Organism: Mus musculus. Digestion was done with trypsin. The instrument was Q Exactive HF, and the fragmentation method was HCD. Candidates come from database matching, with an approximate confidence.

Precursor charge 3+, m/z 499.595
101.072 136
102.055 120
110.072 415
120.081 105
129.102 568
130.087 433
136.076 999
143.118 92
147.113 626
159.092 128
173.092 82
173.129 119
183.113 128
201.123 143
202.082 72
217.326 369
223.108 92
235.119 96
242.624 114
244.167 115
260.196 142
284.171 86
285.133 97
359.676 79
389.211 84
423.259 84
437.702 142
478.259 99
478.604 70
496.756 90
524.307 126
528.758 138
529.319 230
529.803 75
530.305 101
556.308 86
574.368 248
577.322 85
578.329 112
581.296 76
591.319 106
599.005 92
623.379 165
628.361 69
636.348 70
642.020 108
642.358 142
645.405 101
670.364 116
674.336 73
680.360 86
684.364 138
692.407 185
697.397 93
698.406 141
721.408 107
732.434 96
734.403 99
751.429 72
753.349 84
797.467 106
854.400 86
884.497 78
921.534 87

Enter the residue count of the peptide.
Residues: 13.

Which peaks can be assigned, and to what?
m/z 147.113: y1
m/z 260.196: y2
m/z 423.259: y3
m/z 524.307: y4
m/z 623.379: y5
m/z 751.429: y6
m/z 921.534: y8
m/z 529.803: y9^2
m/z 578.329: y10^2
m/z 437.702: b8^2
m/z 129.102: y1-H2O
m/z 130.087: y1-NH3
m/z 734.403: y6-NH3
m/z 528.758: b10-H2O^2
m/z 478.259: p-CH4SO^3
m/z 101.072: immonium Q
m/z 110.072: immonium H
m/z 136.076: immonium Y

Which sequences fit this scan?
M(+15.99)GHPHGLQVTYLK
Conf.: 0.99

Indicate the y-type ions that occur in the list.
y1, y2, y3, y4, y5, y6, y8, y9 and y10.

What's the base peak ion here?
m/z 136.076 is immonium Y: the immonium ion of tyrosine.

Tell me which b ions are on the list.
b8.